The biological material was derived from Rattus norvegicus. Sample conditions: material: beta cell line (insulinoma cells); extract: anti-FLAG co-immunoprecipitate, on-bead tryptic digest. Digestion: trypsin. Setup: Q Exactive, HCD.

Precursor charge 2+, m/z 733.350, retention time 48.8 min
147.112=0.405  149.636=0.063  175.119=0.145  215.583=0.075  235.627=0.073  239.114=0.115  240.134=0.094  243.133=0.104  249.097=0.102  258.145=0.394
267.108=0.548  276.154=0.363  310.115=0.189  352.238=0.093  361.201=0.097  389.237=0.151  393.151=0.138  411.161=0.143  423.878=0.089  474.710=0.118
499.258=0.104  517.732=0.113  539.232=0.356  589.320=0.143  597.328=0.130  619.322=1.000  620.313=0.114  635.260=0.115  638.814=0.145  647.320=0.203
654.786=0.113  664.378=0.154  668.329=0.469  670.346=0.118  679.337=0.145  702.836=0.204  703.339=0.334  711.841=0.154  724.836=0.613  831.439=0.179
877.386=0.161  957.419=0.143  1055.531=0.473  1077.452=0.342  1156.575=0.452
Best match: [Carbamyl]-EHTSHLEAELEK, 80%
Precursor neutral mass: 1464.685 Da
Fragment assignments:
- y1+, 147.112
- int. HT, 239.114
- int. LE, 243.133
- y2-H2O+, 258.145
- y2+, 276.154
- b2+, 310.115
- y3+, 389.237
- b3-H2O+, 393.151
- b3+, 411.161
- b8++, 474.710
- b9++, 539.232
- y5+, 589.320
- b5+, 635.260
- y11-NH3++, 638.814
- y11++, 647.320
- precursor-NH3++, 724.836
- y7+, 831.439
- b7+, 877.386
- y9+, 1055.531
- b9+, 1077.452
- y10+, 1156.575